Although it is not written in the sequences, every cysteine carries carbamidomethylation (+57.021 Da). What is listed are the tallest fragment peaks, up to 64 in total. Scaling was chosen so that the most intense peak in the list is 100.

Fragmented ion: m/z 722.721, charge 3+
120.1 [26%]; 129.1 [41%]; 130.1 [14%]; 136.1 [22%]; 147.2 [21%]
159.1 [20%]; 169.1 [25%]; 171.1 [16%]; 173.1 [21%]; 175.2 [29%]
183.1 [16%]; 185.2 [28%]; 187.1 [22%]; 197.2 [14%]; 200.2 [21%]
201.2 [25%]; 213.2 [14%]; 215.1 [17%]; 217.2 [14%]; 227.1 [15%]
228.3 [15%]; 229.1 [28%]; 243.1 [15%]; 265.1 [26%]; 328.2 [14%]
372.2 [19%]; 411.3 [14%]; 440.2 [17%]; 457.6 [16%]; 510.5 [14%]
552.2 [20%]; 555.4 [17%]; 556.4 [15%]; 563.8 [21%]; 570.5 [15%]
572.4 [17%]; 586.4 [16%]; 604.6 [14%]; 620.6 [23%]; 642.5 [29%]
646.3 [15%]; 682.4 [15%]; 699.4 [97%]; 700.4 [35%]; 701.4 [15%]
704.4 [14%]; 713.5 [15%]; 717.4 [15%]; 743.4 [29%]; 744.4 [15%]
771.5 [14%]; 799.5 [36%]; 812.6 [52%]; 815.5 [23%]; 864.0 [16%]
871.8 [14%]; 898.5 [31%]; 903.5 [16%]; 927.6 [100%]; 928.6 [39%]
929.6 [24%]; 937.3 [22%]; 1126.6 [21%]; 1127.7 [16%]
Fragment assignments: [(175.2, "y1"), (642.5, "y6"), (699.4, "y7"), (812.6, "y8"), (927.6, "y9"), (586.4, "b5"), (799.5, "b7"), (898.5, "b8"), (1126.6, "b10"), (563.8, "b10²⁺"), (620.6, "b11²⁺"), (215.1, "a2"), (771.5, "a7"), (682.4, "b6-H2O or y7-NH3"), (928.6, "y9 iso1"), (1127.7, "b10 iso1")]
Leading candidate: KNDIDNVVNNIDIGGPTLVR (high)
Modifications: none
Share of listed intensity explained: 38%
Cleavages seen: 9 of 19
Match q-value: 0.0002
Source protein: Bifunctional purine biosynthesis protein PurH (purH, P57143)
Location: 116-135
Precursor neutral mass: 2165.141 Da
Stretches of unproven order: K1-D5, N6-V7, G15-V19

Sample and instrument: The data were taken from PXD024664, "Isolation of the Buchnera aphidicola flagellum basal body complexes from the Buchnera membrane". Organism of origin: Buchnera aphidicola str. APS (Acyrthosiphon pisum). For digestion, trypsin was used. Mass spectrometer used: Orbitrap Fusion. Expect fragment mass errors of up to 0.5 m/z.